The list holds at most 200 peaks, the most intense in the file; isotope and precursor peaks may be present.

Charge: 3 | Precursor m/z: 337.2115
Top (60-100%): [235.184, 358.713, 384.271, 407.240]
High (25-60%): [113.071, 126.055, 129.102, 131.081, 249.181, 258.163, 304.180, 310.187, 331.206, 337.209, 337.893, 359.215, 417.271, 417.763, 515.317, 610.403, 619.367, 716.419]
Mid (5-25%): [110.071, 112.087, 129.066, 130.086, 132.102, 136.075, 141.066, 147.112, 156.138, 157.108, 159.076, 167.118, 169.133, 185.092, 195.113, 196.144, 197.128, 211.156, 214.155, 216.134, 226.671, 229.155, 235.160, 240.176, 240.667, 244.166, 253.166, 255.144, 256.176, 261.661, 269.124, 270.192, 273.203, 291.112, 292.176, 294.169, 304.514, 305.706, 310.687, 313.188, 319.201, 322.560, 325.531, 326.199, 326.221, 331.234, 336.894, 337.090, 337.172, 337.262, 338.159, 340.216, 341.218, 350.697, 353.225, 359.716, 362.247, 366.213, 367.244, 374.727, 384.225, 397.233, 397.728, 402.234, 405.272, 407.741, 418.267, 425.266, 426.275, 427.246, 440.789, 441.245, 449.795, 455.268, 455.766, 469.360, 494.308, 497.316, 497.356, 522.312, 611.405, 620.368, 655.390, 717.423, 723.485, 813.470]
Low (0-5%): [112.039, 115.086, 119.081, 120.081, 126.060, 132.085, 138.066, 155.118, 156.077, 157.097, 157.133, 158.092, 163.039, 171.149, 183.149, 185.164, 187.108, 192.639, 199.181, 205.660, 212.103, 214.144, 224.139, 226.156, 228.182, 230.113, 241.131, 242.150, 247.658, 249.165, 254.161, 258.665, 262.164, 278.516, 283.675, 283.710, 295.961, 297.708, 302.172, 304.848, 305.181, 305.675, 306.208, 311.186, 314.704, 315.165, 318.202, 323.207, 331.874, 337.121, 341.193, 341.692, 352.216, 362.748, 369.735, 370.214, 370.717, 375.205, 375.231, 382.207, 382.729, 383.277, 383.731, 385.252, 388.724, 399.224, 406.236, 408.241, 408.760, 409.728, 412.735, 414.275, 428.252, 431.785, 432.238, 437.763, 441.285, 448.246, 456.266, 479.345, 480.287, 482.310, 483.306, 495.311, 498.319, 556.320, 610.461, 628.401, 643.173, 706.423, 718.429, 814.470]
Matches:
1) GTQILRPPK	confident
Formula: C45H80N14O12 | Calculated mass: 1008.6080 Da | Precursor error: +4.6 ppm | Matched intensity: 22% | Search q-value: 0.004 | Source protein: Mediator of DNA damage checkpoint protein 1 (MDC1, Q14676) | Protein's organism: Homo sapiens
Marked peaks: y1 = 147.11 | y2 = 244.17 | y3 = 341.22 | y4 = 497.32 | y4²⁺ = 249.17 | y5 = 610.40 | y5²⁺ = 305.71 | y6 = 723.49 | y6²⁺ = 362.25 | y7²⁺ = 426.28 | y8³⁺ = 318.20 | b2 = 159.08 | y1-H2O = 129.10 | y1-NH3 = 130.09 | y2-H2O = 226.16 | y3-H2O = 323.21 | y4-NH3 = 480.29 | y7-NH3²⁺ = 417.76 | b2-H2O = 141.07 | b3-H2O = 269.12 | b4-H2O = 382.21 | b6-H2O²⁺ = 326.20 | b7-H2O²⁺ = 374.73 | a2 = 131.08 | p-H2O³⁺ = 331.21 | p³⁺ = 337.21 | immonium R-NH3 = 112.09 | a2 13C = 132.09 | y5²⁺ 13C = 306.21 | y6²⁺ 13C = 362.75 | b7-H2O²⁺ 13C = 375.23 | y7-NH3²⁺ 13C = 418.27 | y4 13C = 498.32 | y5 13C = 611.41
Probable second peptide in the scan: VPPPPHRPL (3+, m/z 337.20): y1 = 132.10 | b2 = 197.13 | y2 = 229.16 | y3 = 385.25 | y4 = 522.31 | y5 = 619.37 | y6 = 716.42 | y7 = 813.47

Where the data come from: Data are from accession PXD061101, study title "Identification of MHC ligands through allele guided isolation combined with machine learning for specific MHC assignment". Sample from Homo sapiens. The sample: strain: LP-1; material: cell line MHC class I immunopeptides; extract: 50% acetonitrile C18 elution. Digestion protocol: none (no protease). Instrument: Q Exactive; fragmentation: HCD.